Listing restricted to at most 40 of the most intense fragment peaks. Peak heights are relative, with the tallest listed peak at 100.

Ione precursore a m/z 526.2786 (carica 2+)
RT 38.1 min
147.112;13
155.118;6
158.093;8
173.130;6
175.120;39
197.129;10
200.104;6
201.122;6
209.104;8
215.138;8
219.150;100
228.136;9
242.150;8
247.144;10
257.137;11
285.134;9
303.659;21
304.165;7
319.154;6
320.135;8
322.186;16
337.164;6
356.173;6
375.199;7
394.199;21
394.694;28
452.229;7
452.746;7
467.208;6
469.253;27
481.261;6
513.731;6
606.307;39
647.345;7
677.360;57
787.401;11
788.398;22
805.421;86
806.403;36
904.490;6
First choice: FVQAHFFR
Estimated confidence: 0.99
Modifications: none; Molecular formula: C52H70N14O10; Mass error: +2.6 ppm; Matched intensity: 76%; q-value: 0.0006; Species: Homo sapiens; Precursor neutral mass: 1050.543 Da
Peak identities:
y1-17 158.093
y1 175.120
int QA 200.104
int AH 209.104
a2 219.150
int VQ 228.136
b2 247.144
int HF-28 257.137
int HF 285.134
y4(2+) 303.659
y2 322.186
int QAH 337.164
int AHF 356.173
b3 375.199
y6-17(2+) 394.694
y3-17 452.229
y7(2+) 452.746
y3 469.253
y4 606.307
y5 677.360
y6-17 788.398
y6 805.421
y7 904.490

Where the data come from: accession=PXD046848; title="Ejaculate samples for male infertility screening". The sample was prepared from Homo sapiens. The sample: material: spermatozoa; clinical group: healthy normozoospermic fertile. The proteins underwent trypsin digestion. The mass spectrometer used for acquisition was Q Exactive HF.